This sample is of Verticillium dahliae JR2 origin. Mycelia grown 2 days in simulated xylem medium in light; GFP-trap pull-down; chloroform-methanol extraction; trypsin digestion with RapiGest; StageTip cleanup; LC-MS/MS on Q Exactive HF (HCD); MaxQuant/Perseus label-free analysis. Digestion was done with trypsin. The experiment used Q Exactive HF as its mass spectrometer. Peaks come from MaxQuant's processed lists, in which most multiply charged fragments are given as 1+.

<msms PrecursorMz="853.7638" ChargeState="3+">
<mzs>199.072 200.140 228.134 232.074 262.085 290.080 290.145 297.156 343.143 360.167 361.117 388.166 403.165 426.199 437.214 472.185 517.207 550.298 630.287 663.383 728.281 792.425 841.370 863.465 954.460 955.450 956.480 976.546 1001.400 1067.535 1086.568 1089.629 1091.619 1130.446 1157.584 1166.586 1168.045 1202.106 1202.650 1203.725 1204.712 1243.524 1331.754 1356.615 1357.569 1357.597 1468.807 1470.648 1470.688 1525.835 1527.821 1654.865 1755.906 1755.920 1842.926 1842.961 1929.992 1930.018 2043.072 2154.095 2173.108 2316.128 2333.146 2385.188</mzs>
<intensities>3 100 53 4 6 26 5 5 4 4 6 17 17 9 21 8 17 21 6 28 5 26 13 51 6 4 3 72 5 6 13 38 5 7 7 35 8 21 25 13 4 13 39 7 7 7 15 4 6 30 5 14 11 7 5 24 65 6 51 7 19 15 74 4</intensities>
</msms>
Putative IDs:
* [+57.0215]-VAC[+57.0215]ELSSTEGHELILAELLFDR [more likely than not, 75%]
Observed mass: 2558.270 Da
Ions assigned: [(200.14, "a2"), (228.13, "b2"), (232.07, "int(AC[+57.0215])"), (262.09, "int(C[+57.0215]E-CO)"), (290.08, "int(C[+57.0215]E)"), (290.15, "y2"), (360.17, "a3"), (361.12, "int(AC[+57.0215]E)"), (388.17, "b3"), (403.17, "int(C[+57.0215]EL)"), (437.21, "y3"), (517.21, "b4"), (550.30, "y4"), (630.29, "b5"), (663.38, "y5"), (792.43, "y6"), (863.47, "y7"), (976.55, "y8"), (1086.57, "y19^2+"), (1089.63, "y9"), (1157.58, "y20-H2O^2+"), (1166.59, "y20^2+"), (1202.11, "y21^2+"), (1331.75, "y11"), (1357.57, "b12"), (1468.81, "y12"), (1470.65, "b13"), (1525.84, "y13"), (1654.87, "y14"), (1755.92, "y15"), (1842.96, "y16"), (1929.99, "y17"), (2043.07, "y18"), (2154.10, "y19-H2O"), (2385.19, "b21")]